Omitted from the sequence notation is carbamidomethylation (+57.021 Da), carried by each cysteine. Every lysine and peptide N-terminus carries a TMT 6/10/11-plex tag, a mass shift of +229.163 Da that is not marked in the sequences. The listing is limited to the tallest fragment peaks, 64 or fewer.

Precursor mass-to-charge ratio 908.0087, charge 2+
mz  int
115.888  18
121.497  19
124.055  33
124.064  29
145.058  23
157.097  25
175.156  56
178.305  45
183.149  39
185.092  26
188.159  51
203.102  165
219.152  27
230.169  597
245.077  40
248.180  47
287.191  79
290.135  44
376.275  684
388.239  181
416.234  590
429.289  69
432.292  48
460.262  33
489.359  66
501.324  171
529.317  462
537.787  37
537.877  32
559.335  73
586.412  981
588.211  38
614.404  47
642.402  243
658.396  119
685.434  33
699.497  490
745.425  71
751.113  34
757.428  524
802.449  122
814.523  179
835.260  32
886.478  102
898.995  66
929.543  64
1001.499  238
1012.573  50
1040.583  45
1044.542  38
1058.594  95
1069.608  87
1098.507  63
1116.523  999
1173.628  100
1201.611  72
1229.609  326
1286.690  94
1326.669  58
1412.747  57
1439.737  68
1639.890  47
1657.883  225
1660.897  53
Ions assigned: y1 376.275, intact tag 230.169, b5 757.428, b4 642.402, b7 1001.499, y5 814.523, b6 886.478, y8 1173.628, y7 1058.594, b11 1439.737, y6 929.543, a4 614.404, y7-H2O 1040.583
Possible identities:
1) VDVVDEDVLPEK 50%

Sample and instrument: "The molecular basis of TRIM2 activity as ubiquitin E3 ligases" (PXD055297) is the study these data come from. Organisms in this study: Homo sapiens and Mus musculus. Sample conditions: method: TMT isobaric labelling, high pH reversed-phase fractionation, nanoLC-MS/MS DDA; fraction: fraction 7. For digestion, trypsin was used. The method of fragmentation was HCD.